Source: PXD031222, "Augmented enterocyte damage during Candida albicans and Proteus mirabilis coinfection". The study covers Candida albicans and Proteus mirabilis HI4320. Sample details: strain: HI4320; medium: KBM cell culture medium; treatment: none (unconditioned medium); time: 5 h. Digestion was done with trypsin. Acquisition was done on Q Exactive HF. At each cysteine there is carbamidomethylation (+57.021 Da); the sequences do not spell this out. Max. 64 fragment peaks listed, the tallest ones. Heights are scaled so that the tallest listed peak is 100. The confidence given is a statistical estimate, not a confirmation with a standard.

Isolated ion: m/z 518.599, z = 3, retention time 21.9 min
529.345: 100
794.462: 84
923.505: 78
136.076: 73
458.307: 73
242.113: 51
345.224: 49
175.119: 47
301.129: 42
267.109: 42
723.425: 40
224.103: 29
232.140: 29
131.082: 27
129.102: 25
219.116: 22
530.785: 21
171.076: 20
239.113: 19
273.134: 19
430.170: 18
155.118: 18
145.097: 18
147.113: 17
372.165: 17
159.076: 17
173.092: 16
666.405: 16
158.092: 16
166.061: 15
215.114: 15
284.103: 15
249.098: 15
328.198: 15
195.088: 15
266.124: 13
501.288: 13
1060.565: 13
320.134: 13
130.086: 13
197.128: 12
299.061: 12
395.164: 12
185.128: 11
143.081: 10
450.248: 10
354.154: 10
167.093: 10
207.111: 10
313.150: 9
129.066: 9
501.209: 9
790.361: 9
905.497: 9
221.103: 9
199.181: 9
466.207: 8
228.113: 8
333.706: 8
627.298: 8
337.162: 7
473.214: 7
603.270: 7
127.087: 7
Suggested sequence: ASTAYHEAGHAIIGR (confident)
Calculated monoisotopic mass: 1552.7746 Da
Bonds covered: 11 of 14
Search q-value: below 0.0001
Protein's organism: Proteus mirabilis
Marked peaks:
y(1): 175.119
y(2): 232.140
y(3): 345.224
y(4): 458.307
y(5): 529.345
y(6): 666.405
y(6)^2+: 333.706
y(7): 723.425
y(8): 794.462
y(9): 923.505
y(10): 1060.565
y(10)^2+: 530.785
b(2): 159.076
y(1)-NH3: 158.092
y(2)-NH3: 215.114
y(3)-NH3: 328.198
y(9)-H2O: 905.497
b(3)-H2O: 242.113
b(4)-H2O: 313.150
a(2): 131.082
internal AG: 129.066
internal TA-CO: 145.097
internal GH-CO: 167.093
internal TA: 173.092
internal AI: 185.128
internal GH: 195.088
internal HE-CO: 239.113
internal HE-H2O: 249.098
internal AGH: 266.124
internal HE: 267.109
internal YH-CO: 273.134
internal YH: 301.129
internal AGHA: 337.162
internal AYH: 372.165
internal HEAG: 395.164
internal YHE: 430.170
internal TAYH: 473.214
internal AYHE: 501.209
immonium Y: 136.076